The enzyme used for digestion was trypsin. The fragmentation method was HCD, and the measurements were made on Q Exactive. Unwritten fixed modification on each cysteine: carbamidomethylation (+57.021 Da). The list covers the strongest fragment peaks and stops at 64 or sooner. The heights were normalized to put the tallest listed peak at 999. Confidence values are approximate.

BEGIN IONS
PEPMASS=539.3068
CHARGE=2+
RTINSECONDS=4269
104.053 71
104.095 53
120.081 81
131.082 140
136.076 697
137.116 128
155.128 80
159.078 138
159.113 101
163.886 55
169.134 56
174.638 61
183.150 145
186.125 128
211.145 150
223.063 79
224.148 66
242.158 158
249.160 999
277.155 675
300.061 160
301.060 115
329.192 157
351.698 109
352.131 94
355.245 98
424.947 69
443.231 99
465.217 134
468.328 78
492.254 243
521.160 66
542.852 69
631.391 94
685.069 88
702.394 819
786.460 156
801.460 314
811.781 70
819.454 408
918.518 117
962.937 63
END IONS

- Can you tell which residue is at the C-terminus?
  Lysine, symbol K.

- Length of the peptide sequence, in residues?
  Residues: 9.

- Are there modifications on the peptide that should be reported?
  Yes - a heavy SILAC label on K9.

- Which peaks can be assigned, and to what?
  155.128 y1 | 242.158 y2 | 329.192 y3 | 492.254 y4 | 702.394 y6 | 351.698 y6(2+) | 801.460 y7 | 277.155 b2 | 137.116 y1-18 | 224.148 y2-18 | 249.160 a2 | 183.150 int(PL-28) | 211.145 int(PL) | 136.076 immonium Y

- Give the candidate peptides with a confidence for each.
  LYVPLYSSK(+8.01)
Reliability: 0.99

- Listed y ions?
  y1, y2, y3, y4, y6 and y7.

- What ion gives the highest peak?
  m/z 249.160 is identified as a2, representing the first 2 residues (LY), charge 1+, minus CO.

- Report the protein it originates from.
  E3 ubiquitin-protein ligase UBR5 (UBR5, O95071), residues 2772 to 2780.